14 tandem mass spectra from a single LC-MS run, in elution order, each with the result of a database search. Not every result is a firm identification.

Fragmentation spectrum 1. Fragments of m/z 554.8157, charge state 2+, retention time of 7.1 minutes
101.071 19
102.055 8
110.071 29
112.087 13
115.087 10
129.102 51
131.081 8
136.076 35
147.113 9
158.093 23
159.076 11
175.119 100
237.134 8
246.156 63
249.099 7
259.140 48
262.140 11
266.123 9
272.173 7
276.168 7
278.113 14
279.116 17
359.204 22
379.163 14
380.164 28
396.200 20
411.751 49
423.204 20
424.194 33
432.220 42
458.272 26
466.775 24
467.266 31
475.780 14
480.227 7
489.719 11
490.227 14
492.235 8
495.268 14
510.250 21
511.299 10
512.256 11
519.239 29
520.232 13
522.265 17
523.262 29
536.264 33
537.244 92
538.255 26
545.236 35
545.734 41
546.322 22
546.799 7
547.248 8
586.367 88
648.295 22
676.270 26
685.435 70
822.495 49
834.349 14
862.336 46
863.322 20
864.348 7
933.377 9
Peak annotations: [(175.119, "y1 +R"), (272.173, "y2 +P"), (359.204, "y3 +S"), (458.272, "y4 +V"), (586.367, "y5 +K"), (685.435, "y6 +V"), (822.495, "y7 +H"), (411.751, "y7++"), (475.780, "y8++ +Q"), (511.299, "y9++ +A"), (159.076, "b2 +SA"), (424.194, "b4 +QH"), (523.262, "b5 +V"), (158.093, "y1-NH3"), (466.775, "y8-H2O++"), (467.266, "y8-NH3++"), (131.081, "a2"), (259.140, "a3"), (396.200, "a4"), (495.268, "a5"), (237.134, "internal HV"), (266.123, "internal QH"), (101.071, "Q immonium"), (110.071, "H immonium"), (112.087, "R-NH3 immonium")]
Plausible peptides:
  SAQHVKVSPR (confidence 99%)
PTMs: none | Monoisotopic mass: 1107.6149 Da | Mass error: +1.8 ppm | Residues whose order the peaks leave open: none

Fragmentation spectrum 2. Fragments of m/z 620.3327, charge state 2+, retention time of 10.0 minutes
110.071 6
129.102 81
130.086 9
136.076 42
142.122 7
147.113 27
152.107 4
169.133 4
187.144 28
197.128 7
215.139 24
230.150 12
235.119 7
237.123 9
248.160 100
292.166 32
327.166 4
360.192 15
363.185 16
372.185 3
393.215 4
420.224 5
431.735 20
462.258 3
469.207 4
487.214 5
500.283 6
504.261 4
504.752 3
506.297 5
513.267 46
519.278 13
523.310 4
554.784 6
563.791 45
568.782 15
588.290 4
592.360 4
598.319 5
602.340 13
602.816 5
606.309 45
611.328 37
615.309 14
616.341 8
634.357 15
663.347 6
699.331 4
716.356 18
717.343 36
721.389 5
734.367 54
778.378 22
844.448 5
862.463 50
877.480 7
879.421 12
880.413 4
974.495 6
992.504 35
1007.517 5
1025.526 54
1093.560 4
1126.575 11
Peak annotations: [(147.113, "y1 +K"), (248.160, "y2 +T"), (363.185, "y3 +D"), (462.258, "y4 +V"), (519.278, "y5 +G"), (606.309, "y6 +S"), (734.367, "y7 +Q"), (862.463, "y8 +K"), (431.735, "y8++"), (1025.526, "y9 +Y"), (513.267, "y9++"), (1126.575, "y10 +T"), (563.791, "y10++"), (215.139, "b2 +LT"), (506.297, "b4 +YK"), (634.357, "b5 +Q"), (721.389, "b6 +S"), (877.480, "b8 +GV"), (992.504, "b9 +D"), (1093.560, "b10 +T"), (129.102, "y1-H2O"), (130.086, "y1-NH3"), (230.150, "y2-H2O"), (716.356, "y7-H2O"), (717.343, "y7-NH3"), (844.448, "y8-H2O"), (1007.517, "y9-H2O"), (504.261, "y9-H2O++"), (504.752, "y9-NH3++"), (554.784, "y10-H2O++"), (197.128, "b2-H2O"), (360.192, "b3-H2O"), (616.341, "b5-H2O"), (974.495, "b9-H2O"), (187.144, "a2"), (611.328, "parent-H2O++"), (292.166, "internal YK"), (372.185, "internal QSGV"), (393.215, "internal TYK"), (420.224, "internal YKQ"), (136.076, "Y immonium")]
Plausible peptides:
  LTYKQSGVDTK (confidence 99%)
PTMs: none | Monoisotopic mass: 1238.6507 Da | Mass error: +0.1 ppm | Protein match: Phosphoribosylformylglycinamidine cyclo-ligase (Amuc_0457, B2UNI3) | Residues whose order the peaks leave open: none

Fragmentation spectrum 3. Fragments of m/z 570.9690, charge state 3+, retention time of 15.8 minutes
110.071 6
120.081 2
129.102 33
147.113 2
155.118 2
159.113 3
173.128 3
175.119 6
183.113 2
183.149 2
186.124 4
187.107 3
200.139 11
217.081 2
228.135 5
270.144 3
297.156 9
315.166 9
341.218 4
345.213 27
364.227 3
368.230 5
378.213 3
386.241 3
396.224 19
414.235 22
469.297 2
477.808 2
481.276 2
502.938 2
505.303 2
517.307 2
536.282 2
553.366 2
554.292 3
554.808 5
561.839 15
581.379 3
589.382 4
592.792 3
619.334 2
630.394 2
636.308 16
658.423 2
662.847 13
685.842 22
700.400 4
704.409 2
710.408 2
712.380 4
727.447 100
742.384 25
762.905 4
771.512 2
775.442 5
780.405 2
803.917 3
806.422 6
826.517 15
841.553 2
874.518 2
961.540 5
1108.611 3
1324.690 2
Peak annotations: [(175.119, "y1 +R"), (592.792, "y10++"), (636.308, "y11++ +S"), (685.842, "y12++ +V"), (742.384, "y13++ +L"), (228.135, "b2 +NL"), (341.218, "b3 +L"), (200.139, "a2")]
Plausible peptides:
  NLLVSGANERQEQPR (confidence 90%)
PTMs: none | Monoisotopic mass: 1709.8809 Da | Mass error: +2.5 ppm | Protein match: RNP-1 like RNA-binding protein (Amuc_0967, B2UQR4) | Residues whose order the peaks leave open: N1-L2, G6-P14
Probable second peptide in the scan: EGKVPLQTLR/2 at m/z 570.84, with b3 315.166, b4 414.235, y4 517.307, y5 630.394, y6 727.447, y7 826.517

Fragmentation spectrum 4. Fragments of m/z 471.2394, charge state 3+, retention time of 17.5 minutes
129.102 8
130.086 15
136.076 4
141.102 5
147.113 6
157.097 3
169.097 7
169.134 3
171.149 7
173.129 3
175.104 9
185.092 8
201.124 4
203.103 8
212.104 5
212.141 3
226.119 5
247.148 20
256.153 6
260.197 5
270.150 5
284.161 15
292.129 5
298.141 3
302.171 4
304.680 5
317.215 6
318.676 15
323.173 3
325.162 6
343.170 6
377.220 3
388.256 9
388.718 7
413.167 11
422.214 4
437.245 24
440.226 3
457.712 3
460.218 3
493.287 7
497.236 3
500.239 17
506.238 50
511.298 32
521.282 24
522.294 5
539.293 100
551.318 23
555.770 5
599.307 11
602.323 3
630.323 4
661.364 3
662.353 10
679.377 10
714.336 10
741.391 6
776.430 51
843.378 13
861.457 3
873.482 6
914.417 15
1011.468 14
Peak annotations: [(500.239, "y4"), (599.307, "y5 +V"), (714.336, "y6 +D"), (843.378, "y7 +E"), (914.417, "y8 +A"), (457.712, "y8++"), (1011.468, "y9 +P"), (506.238, "y9++"), (555.770, "y10++ +V"), (203.103, "b2 +TT"), (302.171, "b3 +V"), (497.236, "y9-H2O++"), (185.092, "b2-H2O"), (284.161, "b3-H2O"), (551.318, "b6-H2O"), (298.141, "internal PAE"), (413.167, "internal PAED")]
Plausible peptides:
  TTVVPAEDVGMHR (confidence 99%)
PTMs: none | Monoisotopic mass: 1410.6925 Da | Mass error: +2.7 ppm | Protein match: Uncharacterized protein (Amuc_0743, B2UQ44) | Residues whose order the peaks leave open: G10-R13
Probable second peptide in the scan: EGRPVPPQYAGLK/3 at m/z 471.26, with y1 147.113, y2 260.197, b3 343.170, y4 388.256, b4 440.226, b5 539.293, y6 679.377, y7 776.430, b8 861.457, y8 873.482

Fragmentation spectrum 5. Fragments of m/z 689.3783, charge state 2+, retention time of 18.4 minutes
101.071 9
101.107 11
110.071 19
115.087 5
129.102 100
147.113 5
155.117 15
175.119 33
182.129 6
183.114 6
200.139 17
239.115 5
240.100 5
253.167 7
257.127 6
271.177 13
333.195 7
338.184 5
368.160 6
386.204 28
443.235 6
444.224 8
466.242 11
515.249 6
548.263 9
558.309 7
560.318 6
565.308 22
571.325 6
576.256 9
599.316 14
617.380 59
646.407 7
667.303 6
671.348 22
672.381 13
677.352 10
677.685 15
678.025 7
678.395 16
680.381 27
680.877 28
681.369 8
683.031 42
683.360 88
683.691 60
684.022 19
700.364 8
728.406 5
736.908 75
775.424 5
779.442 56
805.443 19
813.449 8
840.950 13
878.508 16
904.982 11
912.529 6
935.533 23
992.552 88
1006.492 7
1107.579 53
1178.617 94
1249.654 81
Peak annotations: [(175.119, "y1 +R"), (338.184, "y2 +Y"), (466.242, "y3 +Q"), (565.308, "y4 +V"), (678.395, "y5 +I"), (779.442, "y6 +T"), (878.508, "y7 +V"), (935.533, "y8 +G"), (992.552, "y9 +G"), (1107.579, "y10 +D"), (1178.617, "y11 +A"), (1249.654, "y12 +A"), (200.139, "b2 +KA"), (271.177, "b3 +A"), (386.204, "b4 +D"), (599.316, "b7 +GGV"), (700.364, "b8 +T"), (813.449, "b9 +I"), (182.129, "b2-H2O"), (183.114, "b2-NH3"), (253.167, "b3-H2O"), (101.107, "a1"), (101.071, "Q immonium")]
Plausible peptides:
  KAADGGVTIVQYR (confidence 99%)
PTMs: none | Monoisotopic mass: 1376.7412 Da | Mass error: +0.6 ppm | Protein match: Thiamine-phosphate synthase (thiE, B2UP54) | Residues whose order the peaks leave open: none

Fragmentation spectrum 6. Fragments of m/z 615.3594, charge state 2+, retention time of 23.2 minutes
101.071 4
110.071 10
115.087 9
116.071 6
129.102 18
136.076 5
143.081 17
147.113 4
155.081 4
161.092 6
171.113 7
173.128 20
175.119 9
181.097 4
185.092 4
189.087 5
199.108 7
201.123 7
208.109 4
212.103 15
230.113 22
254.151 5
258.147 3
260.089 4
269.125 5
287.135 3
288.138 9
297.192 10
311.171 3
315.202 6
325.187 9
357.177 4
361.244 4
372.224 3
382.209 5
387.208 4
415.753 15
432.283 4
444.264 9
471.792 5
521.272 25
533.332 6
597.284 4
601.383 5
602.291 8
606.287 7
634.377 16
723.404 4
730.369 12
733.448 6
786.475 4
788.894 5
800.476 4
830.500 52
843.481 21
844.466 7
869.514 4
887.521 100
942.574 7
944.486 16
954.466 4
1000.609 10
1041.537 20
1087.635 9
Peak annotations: [(147.113, "y1 +K"), (361.244, "y3 +TL"), (432.283, "y4 +A"), (533.332, "y5 +T"), (634.377, "y6 +T"), (733.448, "y7 +V"), (830.500, "y8 +P"), (415.753, "y8++"), (887.521, "y9 +G"), (444.264, "y9++"), (1000.609, "y10 +I"), (1087.635, "y11 +S"), (143.081, "b2 +AA"), (230.113, "b3 +S"), (129.102, "y1-H2O"), (869.514, "y9-H2O"), (212.103, "b3-H2O"), (325.187, "b4-H2O"), (382.209, "b5-H2O"), (115.087, "a2"), (155.081, "internal GP"), (171.113, "internal IG"), (173.128, "internal SI-CO"), (201.123, "internal SI"), (254.151, "internal GPV"), (258.147, "internal SIG")]
Plausible peptides:
  AASIGPVTTATLK (confidence 99%)
PTMs: none | Monoisotopic mass: 1228.7027 Da | Mass error: +1.3 ppm | Protein match: uroporphyrinogen-III C-methyltransferase (Amuc_0896, B2UQJ4) | Residues whose order the peaks leave open: T11-L12
Probable second peptide in the scan: ACIVLEQGLKR/2 at m/z 615.36, with y1 175.119, b3 288.138, b4 387.208, y5 601.383, y8 942.574

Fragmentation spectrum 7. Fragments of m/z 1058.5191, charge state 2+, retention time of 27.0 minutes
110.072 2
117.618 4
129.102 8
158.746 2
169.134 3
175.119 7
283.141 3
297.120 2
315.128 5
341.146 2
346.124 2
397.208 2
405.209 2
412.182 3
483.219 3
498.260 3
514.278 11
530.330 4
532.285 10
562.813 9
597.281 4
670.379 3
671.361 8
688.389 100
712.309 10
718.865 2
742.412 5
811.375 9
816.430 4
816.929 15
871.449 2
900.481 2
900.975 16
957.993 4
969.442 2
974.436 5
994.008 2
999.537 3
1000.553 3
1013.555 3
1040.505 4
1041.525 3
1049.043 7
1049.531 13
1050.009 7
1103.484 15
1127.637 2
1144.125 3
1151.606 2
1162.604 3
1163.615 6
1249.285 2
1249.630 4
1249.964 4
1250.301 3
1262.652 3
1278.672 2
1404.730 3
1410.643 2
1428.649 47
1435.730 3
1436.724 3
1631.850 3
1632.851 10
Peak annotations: [(175.119, "y1 +R"), (688.389, "y5"), (1013.555, "y8 +PLD"), (1404.730, "y11 +VYE"), (597.281, "b6"), (712.309, "b7 +D"), (811.375, "b8 +V"), (974.436, "b9 +Y"), (1103.484, "b10 +E"), (1428.649, "b13 +PLD"), (671.361, "y5-NH3"), (1410.643, "b13-H2O"), (1050.009, "parent-NH3++"), (514.278, "internal PPYR"), (110.072, "H immonium")]
Plausible peptides:
  SAMGLHDVYEPLDPPYRR (confidence 90%)
PTMs: none | Monoisotopic mass: 2115.0208 Da | Mass error: +1.4 ppm | Protein match: Succinate CoA transferase (Amuc_0206, B2UMA1) | Residues whose order the peaks leave open: S1-H6, P11-D13, P14-R17

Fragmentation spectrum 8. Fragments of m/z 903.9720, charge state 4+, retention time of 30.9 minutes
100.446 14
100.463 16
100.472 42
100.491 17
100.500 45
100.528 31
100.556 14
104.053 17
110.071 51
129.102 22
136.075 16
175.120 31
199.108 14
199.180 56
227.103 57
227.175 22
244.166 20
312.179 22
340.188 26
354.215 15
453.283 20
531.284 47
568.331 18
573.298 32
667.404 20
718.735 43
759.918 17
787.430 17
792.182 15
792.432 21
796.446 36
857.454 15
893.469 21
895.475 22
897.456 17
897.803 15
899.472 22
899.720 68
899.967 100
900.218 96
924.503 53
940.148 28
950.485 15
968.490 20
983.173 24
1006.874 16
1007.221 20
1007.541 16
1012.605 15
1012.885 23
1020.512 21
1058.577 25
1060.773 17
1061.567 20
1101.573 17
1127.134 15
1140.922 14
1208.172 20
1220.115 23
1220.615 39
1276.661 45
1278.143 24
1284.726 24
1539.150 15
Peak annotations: [(175.120, "y1 +R"), (312.179, "y2 +H"), (568.331, "y4 +QK"), (667.404, "y5 +V"), (796.446, "y6 +E"), (924.503, "y7 +Q"), (1061.567, "y8 +H"), (531.284, "y8++"), (787.430, "y14++"), (718.735, "y19+++"), (1020.512, "b18++"), (1220.115, "b23++"), (1276.661, "b24++ +L"), (899.472, "parent-H2O++++"), (899.720, "parent-NH3++++"), (104.053, "M immonium"), (110.071, "H immonium"), (899.967, "parent-NH3++++ iso1"), (900.218, "parent-NH3++++ iso2"), (1220.615, "b23++ iso1")]
Plausible peptides:
  STMEEPTEGLRVELRPVDSGLAALHQEVQKHR (confidence 90%)
PTMs: none | Monoisotopic mass: 3611.8478 Da | Mass error: +3.1 ppm | Protein match: Uncharacterized protein (Amuc_1704, B2UMG6) | Residues whose order the peaks leave open: S1-E13, L14-D18, S19-A23, Q29-K30

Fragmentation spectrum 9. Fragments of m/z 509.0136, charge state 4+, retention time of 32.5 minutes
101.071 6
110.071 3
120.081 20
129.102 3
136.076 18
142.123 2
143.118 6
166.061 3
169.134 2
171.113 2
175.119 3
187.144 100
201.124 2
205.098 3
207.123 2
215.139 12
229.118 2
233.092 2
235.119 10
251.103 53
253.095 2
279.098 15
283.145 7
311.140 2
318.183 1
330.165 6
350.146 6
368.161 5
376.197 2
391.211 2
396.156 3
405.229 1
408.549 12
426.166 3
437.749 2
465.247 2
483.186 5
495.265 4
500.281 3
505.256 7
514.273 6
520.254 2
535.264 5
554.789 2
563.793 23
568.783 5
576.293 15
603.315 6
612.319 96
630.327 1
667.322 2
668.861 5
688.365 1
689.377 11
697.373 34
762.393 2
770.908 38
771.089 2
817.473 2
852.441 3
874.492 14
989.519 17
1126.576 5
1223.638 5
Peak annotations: [(175.119, "y1 +R"), (391.211, "y3 +LC"), (505.256, "y4 +N"), (576.293, "y5 +A"), (689.377, "y6 +I"), (817.473, "y7 +K"), (874.492, "y8 +G"), (437.749, "y8++"), (989.519, "y9 +D"), (495.265, "y9++"), (1126.576, "y10 +H"), (563.793, "y10++"), (376.197, "y10+++"), (1223.638, "y11 +P"), (612.319, "y11++"), (408.549, "y11+++"), (668.861, "y12++ +L"), (697.373, "y13++ +G"), (465.247, "y13+++"), (770.908, "y14++ +F"), (514.273, "y14+++"), (852.441, "y15++ +Y"), (215.139, "b2 +TL"), (330.165, "b3 +D"), (554.789, "y10-H2O++"), (603.315, "y11-H2O++"), (688.365, "y13-H2O++"), (762.393, "y14-NH3++"), (187.144, "a2"), (143.118, "internal GL-CO"), (171.113, "internal GL"), (201.124, "internal LD-CO"), (205.098, "internal FG"), (207.123, "internal PH-CO"), (229.118, "internal LD"), (235.119, "internal PH"), (251.103, "internal DY-CO"), (253.095, "internal HD"), (279.098, "internal DY"), (283.145, "internal YF-CO"), (311.140, "internal YF"), (318.183, "internal FGL"), (350.146, "internal PHD"), (368.161, "internal YFG"), (426.166, "internal DYF"), (483.186, "internal DYFG"), (535.264, "internal PHDGK"), (110.071, "H immonium"), (120.081, "F immonium"), (136.076, "Y immonium")]
Plausible peptides:
  TLDYFGLPHDGKIANLCR (confidence 99%)
PTMs: none | Monoisotopic mass: 2032.0200 Da | Mass error: +2.6 ppm | Protein match: NADH-quinone oxidoreductase subunit H (nuoH, B2ULY6) | Residues whose order the peaks leave open: T1-L2, L16-C17

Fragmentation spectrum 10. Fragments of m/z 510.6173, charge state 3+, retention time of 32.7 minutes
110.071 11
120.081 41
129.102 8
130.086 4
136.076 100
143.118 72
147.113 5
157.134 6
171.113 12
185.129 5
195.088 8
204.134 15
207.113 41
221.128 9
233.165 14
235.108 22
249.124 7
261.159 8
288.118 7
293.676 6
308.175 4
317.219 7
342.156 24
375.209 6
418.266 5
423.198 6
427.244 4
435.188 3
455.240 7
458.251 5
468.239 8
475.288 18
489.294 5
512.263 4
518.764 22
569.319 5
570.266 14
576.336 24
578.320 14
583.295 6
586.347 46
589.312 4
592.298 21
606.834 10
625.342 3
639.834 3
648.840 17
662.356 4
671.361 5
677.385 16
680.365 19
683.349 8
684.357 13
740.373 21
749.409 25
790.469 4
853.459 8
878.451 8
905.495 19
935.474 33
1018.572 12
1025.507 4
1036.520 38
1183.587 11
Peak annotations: [(147.113, "y1 +K"), (204.134, "y2 +G"), (317.219, "y3 +L"), (418.266, "y4 +T"), (475.288, "y5 +G"), (576.336, "y6 +T"), (677.385, "y7 +T"), (790.469, "y8 +I"), (905.495, "y9 +D"), (1018.572, "y10 +I"), (578.320, "y11++ +H"), (606.834, "y12++ +G"), (680.365, "y13++ +F"), (171.113, "b2 +GL"), (512.263, "b5 +FGH"), (625.342, "b6 +I"), (740.373, "b7 +D"), (853.459, "b8 +I"), (129.102, "y1-H2O"), (130.086, "y1-NH3"), (569.319, "y11-H2O++"), (671.361, "y13-H2O++"), (143.118, "a2"), (308.175, "internal GHI"), (342.156, "internal FGH"), (423.198, "internal GHID"), (455.240, "internal LFGH"), (110.071, "H immonium"), (120.081, "F immonium")]
Plausible peptides:
  GLFGHIDITTGTLGK (confidence 99%)
PTMs: none | Monoisotopic mass: 1528.8249 Da | Mass error: +3.3 ppm | Protein match: 2-amino-3-ketobutyrate coenzyme A ligase (kbl, B2ULD3) | Residues whose order the peaks leave open: G1-L2
Probable second peptide in the scan: YALFTGEYPWRK/3 at m/z 510.93, with b2 235.108, y3 489.294, y4 586.347, y5 749.409, y6 878.451, y7 935.474, y8 1036.520, y9 1183.587

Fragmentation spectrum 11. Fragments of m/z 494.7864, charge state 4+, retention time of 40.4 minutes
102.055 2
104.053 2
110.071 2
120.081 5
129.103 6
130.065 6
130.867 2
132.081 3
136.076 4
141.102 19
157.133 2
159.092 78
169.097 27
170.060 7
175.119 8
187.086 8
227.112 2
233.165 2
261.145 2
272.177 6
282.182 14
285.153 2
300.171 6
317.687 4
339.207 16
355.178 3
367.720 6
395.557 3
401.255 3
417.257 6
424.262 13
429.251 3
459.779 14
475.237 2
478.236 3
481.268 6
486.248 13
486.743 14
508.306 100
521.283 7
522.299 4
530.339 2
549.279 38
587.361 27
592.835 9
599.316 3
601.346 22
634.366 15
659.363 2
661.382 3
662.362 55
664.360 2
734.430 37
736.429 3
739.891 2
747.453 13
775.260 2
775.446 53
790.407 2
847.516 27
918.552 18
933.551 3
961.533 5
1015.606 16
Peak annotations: [(175.119, "y1 +R"), (417.257, "y3 +NK"), (530.339, "y4 +I"), (587.361, "y5 +G"), (734.430, "y6 +F"), (367.720, "y6++"), (847.516, "y7 +L"), (424.262, "y7++"), (918.552, "y8 +A"), (459.779, "y8++"), (1015.606, "y9 +P"), (508.306, "y9++"), (339.207, "y9+++"), (601.346, "y10++ +W"), (478.236, "b4"), (549.279, "b5 +A"), (662.362, "b6 +I"), (775.446, "b7 +L"), (961.533, "b8 +W"), (481.268, "b8++"), (592.835, "y10-NH3++"), (227.112, "b2-NH3"), (521.283, "b9-NH3++"), (634.366, "a6"), (747.453, "a7"), (141.102, "internal PA-CO"), (169.097, "internal PA"), (272.177, "internal LW-CO"), (282.182, "internal PAL"), (285.153, "internal GIN"), (300.171, "internal LW"), (355.178, "internal WPA"), (429.251, "internal PALF"), (120.081, "F immonium"), (136.076, "Y immonium"), (159.092, "W immonium")]
Plausible peptides:
  SRYAAILWPALFGINKR (confidence 99%)
PTMs: none | Monoisotopic mass: 1975.1156 Da | Mass error: +0.5 ppm | Protein match: 4-alpha-glucanotransferase (Amuc_1621, B2ULZ7) | Residues whose order the peaks leave open: S1-A4, N15-K16

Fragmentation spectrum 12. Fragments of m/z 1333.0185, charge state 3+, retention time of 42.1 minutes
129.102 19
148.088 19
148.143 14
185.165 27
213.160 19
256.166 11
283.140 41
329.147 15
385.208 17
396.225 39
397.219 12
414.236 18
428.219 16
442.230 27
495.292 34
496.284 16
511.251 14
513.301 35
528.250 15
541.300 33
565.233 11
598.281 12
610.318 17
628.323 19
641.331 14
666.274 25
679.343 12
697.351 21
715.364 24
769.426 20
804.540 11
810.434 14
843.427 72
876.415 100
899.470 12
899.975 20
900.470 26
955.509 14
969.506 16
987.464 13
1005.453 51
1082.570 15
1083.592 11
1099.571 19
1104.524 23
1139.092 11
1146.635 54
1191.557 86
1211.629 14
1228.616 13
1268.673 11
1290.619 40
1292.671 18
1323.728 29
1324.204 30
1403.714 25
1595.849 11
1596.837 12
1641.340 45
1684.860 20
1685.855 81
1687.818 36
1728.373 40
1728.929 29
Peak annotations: [(565.233, "y5"), (666.274, "y6 +T"), (1687.818, "y16"), (213.160, "b2 +VL"), (385.208, "b4 +GD"), (442.230, "b5 +G"), (541.300, "b6 +V"), (628.323, "b7 +S"), (715.364, "b8 +S"), (1099.571, "b12"), (1228.616, "b13 +E"), (129.102, "y1-H2O"), (610.318, "b7-H2O"), (697.351, "b8-H2O"), (185.165, "a2"), (414.236, "a5"), (513.301, "a6")]
Plausible peptides:
  VLGDGVSSPSSIELAEKPAMEVLP[Oxidation]GQLVSVEPVTCGEEK (confidence 45%)
  VLGDGVSSPSSIELAEKPAM[Oxidation]EVLPGQLVSVEPVTCGEEK (confidence 40%)
  something unlisted (confidence 15%)
The doubt is over which residue is modified.
Protein match: Ribonuclease R (rnr, A0AAP8NL37)

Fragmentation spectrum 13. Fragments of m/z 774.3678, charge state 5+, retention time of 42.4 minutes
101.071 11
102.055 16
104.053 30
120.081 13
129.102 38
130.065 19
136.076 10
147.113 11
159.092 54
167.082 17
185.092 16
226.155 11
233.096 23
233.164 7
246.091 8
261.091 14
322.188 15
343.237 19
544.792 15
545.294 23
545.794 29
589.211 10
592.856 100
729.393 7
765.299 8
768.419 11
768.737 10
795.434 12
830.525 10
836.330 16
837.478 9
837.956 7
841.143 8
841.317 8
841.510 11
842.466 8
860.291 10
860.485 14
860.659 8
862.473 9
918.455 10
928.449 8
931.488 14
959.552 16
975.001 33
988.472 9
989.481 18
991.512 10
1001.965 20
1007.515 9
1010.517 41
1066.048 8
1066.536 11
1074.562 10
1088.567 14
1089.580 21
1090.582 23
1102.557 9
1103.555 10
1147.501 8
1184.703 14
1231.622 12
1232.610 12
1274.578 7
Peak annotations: [(147.113, "y1 +K"), (343.237, "y3 +PV"), (830.525, "y7"), (959.552, "y8 +E"), (1184.703, "y10 +PK"), (592.856, "y10++"), (931.488, "y16++"), (975.001, "y17++ +S"), (1010.517, "y18++ +A"), (1074.562, "y19++ +Q"), (261.091, "b2 +EM"), (129.102, "y1-H2O"), (1066.048, "y19-NH3++"), (589.211, "b5-H2O"), (102.055, "a1"), (233.096, "a2"), (226.155, "internal PK"), (246.091, "internal MN"), (729.393, "internal PKEFVQ"), (101.071, "Q immonium"), (104.053, "M immonium"), (120.081, "F immonium"), (159.092, "W immonium")]
Plausible peptides:
  EMMNTGWRVWENWQASGMDMKDPKEFVQLPVK (confidence 90%)
PTMs: none | Monoisotopic mass: 3866.8041 Da | Mass error: -0.4 ppm | Protein match: Peptidase S11 D-alanyl-D-alanine carboxypeptidase 1 (Amuc_1480, B2UL29) | Residues whose order the peaks leave open: E1-M2, M3-W13, G17-D22, P23-K24, F26-L29, P30-V31

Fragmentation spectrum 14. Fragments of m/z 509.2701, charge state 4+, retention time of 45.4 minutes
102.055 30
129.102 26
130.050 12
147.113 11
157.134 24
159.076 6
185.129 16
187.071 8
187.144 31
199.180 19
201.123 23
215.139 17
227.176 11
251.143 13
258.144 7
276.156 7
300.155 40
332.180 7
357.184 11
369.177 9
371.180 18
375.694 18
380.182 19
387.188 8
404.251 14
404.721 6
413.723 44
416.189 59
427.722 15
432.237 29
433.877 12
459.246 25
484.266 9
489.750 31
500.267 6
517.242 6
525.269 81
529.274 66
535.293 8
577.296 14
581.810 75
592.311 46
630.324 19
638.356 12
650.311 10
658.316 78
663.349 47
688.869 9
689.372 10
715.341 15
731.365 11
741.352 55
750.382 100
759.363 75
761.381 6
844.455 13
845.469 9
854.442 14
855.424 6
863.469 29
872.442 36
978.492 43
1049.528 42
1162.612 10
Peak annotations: [(147.113, "y1 +K"), (276.156, "y2 +E"), (404.251, "y3 +K"), (535.293, "y4 +M"), (592.311, "y5 +G"), (663.349, "y6 +A"), (332.180, "y6++"), (750.382, "y7 +S"), (375.694, "y7++"), (863.469, "y8 +L"), (432.237, "y8++"), (978.492, "y9 +D"), (489.750, "y9++"), (1049.528, "y10 +A"), (525.269, "y10++"), (1162.612, "y11 +L"), (581.810, "y11++"), (638.356, "y12++ +L"), (688.869, "y13++ +T"), (416.189, "b4"), (529.274, "b5 +L"), (658.316, "b6 +E"), (759.363, "b7 +T"), (380.182, "b7++"), (872.442, "b8 +L"), (129.102, "y1-H2O"), (258.144, "y2-H2O"), (741.352, "b7-H2O"), (371.180, "b7-H2O++"), (854.442, "b8-H2O"), (855.424, "b8-NH3"), (427.722, "b8-H2O++"), (484.266, "b9-H2O++"), (577.296, "b11-H2O++"), (630.324, "a6"), (731.365, "a7"), (844.455, "a8"), (157.134, "internal LA-CO"), (159.076, "internal SA"), (185.129, "internal LA"), (187.071, "internal AD"), (187.144, "internal TL-CO"), (199.180, "internal LL-CO"), (201.123, "internal LS"), (215.139, "internal TL"), (227.176, "internal LL"), (300.155, "internal LAD"), (387.188, "internal ADLS"), (102.055, "E immonium"), (689.372, "y13++ iso1")]
Plausible peptides:
  SRGDLETLLADLSAGMKEK (confidence 99%)
PTMs: none | Monoisotopic mass: 2033.0463 Da | Mass error: +2.4 ppm | Protein match: Sel1 domain protein repeat-containing protein (Amuc_2163, B2UPU2) | Residues whose order the peaks leave open: S1-D4

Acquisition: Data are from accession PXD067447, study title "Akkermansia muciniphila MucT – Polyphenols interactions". The sample derives from Akkermansia muciniphila ATCC BAA-835. Sample details: strain: MucT (ATCC BAA-835); material: cells; medium: basal medium; treatment: vehicle control; time: 12 h. Proteolysis: trypsin. Instrument: Orbitrap Exploris 480; fragmentation: HCD.